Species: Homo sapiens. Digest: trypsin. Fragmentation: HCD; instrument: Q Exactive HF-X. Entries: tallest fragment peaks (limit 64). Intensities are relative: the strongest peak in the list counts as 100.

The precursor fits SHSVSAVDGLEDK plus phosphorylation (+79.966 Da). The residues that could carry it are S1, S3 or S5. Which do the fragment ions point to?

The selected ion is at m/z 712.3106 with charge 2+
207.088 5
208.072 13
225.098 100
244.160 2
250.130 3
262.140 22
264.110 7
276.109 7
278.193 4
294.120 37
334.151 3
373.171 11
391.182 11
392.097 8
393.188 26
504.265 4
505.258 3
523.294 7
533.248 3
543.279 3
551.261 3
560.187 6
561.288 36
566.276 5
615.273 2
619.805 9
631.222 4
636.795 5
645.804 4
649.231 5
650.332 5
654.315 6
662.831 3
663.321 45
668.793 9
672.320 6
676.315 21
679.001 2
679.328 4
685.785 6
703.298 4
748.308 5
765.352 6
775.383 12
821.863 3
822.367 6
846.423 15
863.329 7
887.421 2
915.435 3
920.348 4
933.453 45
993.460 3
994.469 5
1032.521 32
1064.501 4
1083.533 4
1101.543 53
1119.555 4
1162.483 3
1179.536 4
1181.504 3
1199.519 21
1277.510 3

The evidence from b2 at 225.098, y12++ at 668.793 and y11 at 1199.519 fits S3 and not S1. The fragment evidence, b3 at 392.097, y9 at 933.453 and y10 at 1032.521, agrees with S3 but not with S5. The position is S3, as in SHS[Phospho]VSAVDGLEDK.

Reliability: 99%
Ions assigned: 225.098 (b2); 1101.543 (y11-H3PO4); 663.321 (precursor-H3PO4++); 933.453 (y9); 294.120 (b3-H3PO4); 561.288 (y5); 1032.521 (y10); 393.188 (b4-H3PO4); 262.140 (y2); 1199.519 (y11); 676.315 (y6); 846.423 (y8); 775.383 (y7); 391.182 (y3); 373.171 (y3-H2O); 668.793 (y12++); 619.805 (y12-H3PO4++); 392.097 (b3); 863.329 (b8); 822.367 (b9-H3PO4); 560.187 (b5-H2O); 765.352 (b8-H3PO4); 207.088 (b2-H2O); 748.308 (b7); 650.332 (b7-H3PO4); 649.231 (b6); 703.298 (precursor-H2O++); 1179.536 (b12-H3PO4); 504.265 (y4); 631.222 (b6-H2O); 1064.501 (b11-H3PO4); 920.348 (b9); 915.435 (y9-H2O); 551.261 (b6-H3PO4); 1181.504 (y11-H2O); 1162.483 (b11); 1277.510 (b12); 543.279 (y5-H2O)